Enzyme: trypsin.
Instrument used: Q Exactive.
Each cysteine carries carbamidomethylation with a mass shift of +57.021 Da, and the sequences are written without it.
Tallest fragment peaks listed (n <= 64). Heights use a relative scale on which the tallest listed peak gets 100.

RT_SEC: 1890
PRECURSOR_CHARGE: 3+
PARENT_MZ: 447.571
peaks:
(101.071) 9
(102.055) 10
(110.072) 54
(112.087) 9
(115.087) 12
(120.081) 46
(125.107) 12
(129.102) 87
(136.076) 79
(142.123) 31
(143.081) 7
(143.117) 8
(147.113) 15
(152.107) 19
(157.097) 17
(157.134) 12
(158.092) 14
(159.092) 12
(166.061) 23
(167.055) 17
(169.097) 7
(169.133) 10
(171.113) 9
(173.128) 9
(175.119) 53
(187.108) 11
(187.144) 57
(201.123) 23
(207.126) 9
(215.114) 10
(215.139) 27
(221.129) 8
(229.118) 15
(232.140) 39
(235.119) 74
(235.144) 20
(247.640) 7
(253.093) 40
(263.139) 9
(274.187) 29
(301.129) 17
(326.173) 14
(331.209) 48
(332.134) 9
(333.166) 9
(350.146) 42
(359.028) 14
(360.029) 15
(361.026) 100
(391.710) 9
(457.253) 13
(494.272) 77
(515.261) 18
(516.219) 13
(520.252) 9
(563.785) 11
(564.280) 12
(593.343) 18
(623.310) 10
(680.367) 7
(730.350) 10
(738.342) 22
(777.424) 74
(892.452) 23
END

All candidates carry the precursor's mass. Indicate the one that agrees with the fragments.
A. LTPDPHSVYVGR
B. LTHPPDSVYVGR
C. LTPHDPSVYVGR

Candidate C: LTPHDPSVYVGR. Matching the b and y ions to the spectrum gives 10 for A, 10 for B and 13 for C.

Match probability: 0.99
Assigned peaks: {"175.119": "y1", "232.140": "y2", "331.209": "y3", "494.272": "y4", "247.640": "y4²⁺", "593.343": "y5", "680.367": "y6", "777.424": "y7", "892.452": "y8", "515.261": "y9²⁺", "563.785": "y10²⁺", "215.139": "b2", "564.280": "b5", "158.092": "y1-NH3", "215.114": "y2-NH3", "730.350": "b7-H2O", "187.144": "a2", "129.102": "int. VG-CO", "157.097": "int. VG", "169.097": "int. SV-H2O", "187.108": "int. SV", "207.126": "int. PH-CO", "235.119": "int. PH", "235.144": "int. VY-CO", "253.093": "int. HD", "263.139": "int. VY", "350.146": "int. PHD", "110.072": "Imm-H", "112.087": "Imm-R-NH3", "136.076": "Imm-Y"}